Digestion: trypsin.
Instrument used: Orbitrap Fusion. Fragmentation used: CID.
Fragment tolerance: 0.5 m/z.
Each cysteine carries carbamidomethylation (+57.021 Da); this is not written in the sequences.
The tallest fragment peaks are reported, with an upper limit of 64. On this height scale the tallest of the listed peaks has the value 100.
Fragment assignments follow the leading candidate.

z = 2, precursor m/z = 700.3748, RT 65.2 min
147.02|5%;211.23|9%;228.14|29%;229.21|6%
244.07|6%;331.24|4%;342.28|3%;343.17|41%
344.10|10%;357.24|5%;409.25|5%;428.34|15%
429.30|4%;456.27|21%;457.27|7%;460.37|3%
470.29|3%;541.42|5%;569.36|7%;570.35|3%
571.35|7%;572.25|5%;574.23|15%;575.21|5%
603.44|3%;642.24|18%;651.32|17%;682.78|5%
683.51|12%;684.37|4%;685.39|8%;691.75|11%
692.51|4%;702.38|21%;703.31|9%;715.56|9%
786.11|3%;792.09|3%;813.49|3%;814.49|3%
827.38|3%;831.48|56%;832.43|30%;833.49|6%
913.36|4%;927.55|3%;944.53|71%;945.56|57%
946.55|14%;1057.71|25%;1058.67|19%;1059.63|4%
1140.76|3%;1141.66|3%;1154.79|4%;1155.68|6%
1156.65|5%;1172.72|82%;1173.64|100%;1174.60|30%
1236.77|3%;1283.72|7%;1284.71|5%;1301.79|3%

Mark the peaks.
- 147.02: y1
- 331.24: y3
- 460.37: y4
- 574.23: y5
- 702.38: y6
- 831.48: y7
- 944.53: y8
- 1057.71: y9
- 1172.72: y10
- 651.32: y11^2
- 228.14: b2
- 343.17: b3
- 456.27: b4
- 569.36: b5
- 685.39: y6-NH3
- 813.49: y7-H2O
- 927.55: y8-NH3
- 1155.68: y10-NH3
- 1283.72: y11-NH3
- 211.23: b2-NH3
- 1236.77: b11-NH3
- 428.34: a4
- 541.42: a5
- 457.27: b4 13C
- 570.35: b5 13C
- 575.21: y5 13C
- 703.31: y6 13C
- 832.43: y7 13C
- 1058.67: y9 13C
- 1156.65: y10-NH3 13C
- 1284.71: y11-NH3 13C

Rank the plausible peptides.
VQDILEQNEALK
Match confidence: high, 99%
Lower-ranked matches: none

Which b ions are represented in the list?
b2, b3, b4 and b5.

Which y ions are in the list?
y1, y3, y4, y5, y6, y7, y8, y9, y10 and y11.

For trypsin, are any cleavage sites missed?
No.